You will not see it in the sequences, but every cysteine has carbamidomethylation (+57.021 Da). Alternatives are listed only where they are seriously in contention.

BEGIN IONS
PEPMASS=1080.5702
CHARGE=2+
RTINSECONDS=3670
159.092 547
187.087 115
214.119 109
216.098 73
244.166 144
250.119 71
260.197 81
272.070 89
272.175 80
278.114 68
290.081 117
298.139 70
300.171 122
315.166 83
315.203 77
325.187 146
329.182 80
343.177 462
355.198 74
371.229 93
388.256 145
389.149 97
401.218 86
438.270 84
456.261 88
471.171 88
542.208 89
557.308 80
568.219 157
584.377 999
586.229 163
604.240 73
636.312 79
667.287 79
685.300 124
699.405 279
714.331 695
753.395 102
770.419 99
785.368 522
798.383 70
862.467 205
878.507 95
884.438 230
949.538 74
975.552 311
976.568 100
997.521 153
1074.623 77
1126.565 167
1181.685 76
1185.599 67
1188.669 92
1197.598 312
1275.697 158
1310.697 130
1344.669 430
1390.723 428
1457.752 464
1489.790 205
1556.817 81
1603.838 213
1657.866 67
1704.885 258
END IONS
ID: GVWLTNVDSNVLYDPVQLK, probability 99%
Modifications: none
Elemental formula: C99H154N24O30
Precursor mass error: -0.2 ppm
Intensity explained: 52%
Backbone bonds with an ion: 14 of 18
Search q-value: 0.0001
From protein: Sll0736 protein (sll0736, P74629)
Location: 44-62
Taxon: Synechocystis sp.
Stretches of unproven order: G1-W3, P15-V16, L18-K19
Annotated peaks: 260.197 y2, 388.256 y3, 584.377 y5, 699.405 y6, 862.467 y7, 975.552 y8, 1074.623 y9, 1188.669 y10, 1275.697 y11, 1390.723 y12, 1489.790 y13, 1603.838 y14, 1704.885 y15, 343.177 b3, 456.261 b4, 557.308 b5, 770.419 b7, 1185.599 b11, 371.229 y3-NH3, 753.395 b7-NH3, 214.119 NV internal, 216.098 TN internal, 272.175 WL-CO internal, 300.171 WL internal, 315.166 TNV internal, 325.187 PVQ internal, 329.182 LTN internal, 401.218 WLT internal, 438.270 PVQL internal, 159.092 immonium W

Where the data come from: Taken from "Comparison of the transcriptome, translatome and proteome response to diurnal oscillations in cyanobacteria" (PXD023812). Sample source (organism): Synechocystis sp. PCC 6803 substr. GT-I. Sample conditions: strain: PCC 6803 substrain GT-I; material: cells; medium: BG-11; setting: turbidostat photobioreactor, artificial day-night light regime, 7% CO2. Proteolysis: trypsin. Spectra were recorded on Q Exactive HF using HCD fragmentation.